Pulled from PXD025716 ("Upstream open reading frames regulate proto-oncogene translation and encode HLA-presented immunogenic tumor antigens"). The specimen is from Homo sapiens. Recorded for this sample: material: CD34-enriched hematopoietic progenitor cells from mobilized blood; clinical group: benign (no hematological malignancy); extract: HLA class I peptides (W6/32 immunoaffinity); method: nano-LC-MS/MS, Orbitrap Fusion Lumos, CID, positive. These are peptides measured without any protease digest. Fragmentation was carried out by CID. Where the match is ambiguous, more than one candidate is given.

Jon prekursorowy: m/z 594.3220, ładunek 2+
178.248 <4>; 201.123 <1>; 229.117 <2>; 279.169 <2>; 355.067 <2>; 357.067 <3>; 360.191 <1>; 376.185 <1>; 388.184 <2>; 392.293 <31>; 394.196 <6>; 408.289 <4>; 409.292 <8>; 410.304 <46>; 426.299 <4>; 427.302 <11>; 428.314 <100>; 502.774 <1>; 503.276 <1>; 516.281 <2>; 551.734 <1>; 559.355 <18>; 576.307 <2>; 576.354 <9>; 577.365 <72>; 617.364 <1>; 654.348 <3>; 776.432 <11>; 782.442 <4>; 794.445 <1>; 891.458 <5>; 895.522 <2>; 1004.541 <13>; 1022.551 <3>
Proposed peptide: EYIKFLDLF (99%)
PTMs: none; Chemical formula: C60H86N10O15; Backbone bonds with an ion: 6 of 8; Source protein: Ciliogenesis and planar polarity effector 1 (CPLANE1, Q9H799); Protein's organism: Homo sapiens
Peak labels: 279.169 y2, 394.196 y3, 654.348 y5, 782.442 y6, 895.522 y7, 794.445 b6, 1022.551 b8, 376.185 y3-H2O, 388.184 b3-H2O, 516.281 b4-H2O, 776.432 b6-H2O, 891.458 b7-H2O, 1004.541 b8-H2O, 502.774 b8-H2O^2, 503.276 b8-H2O^2+i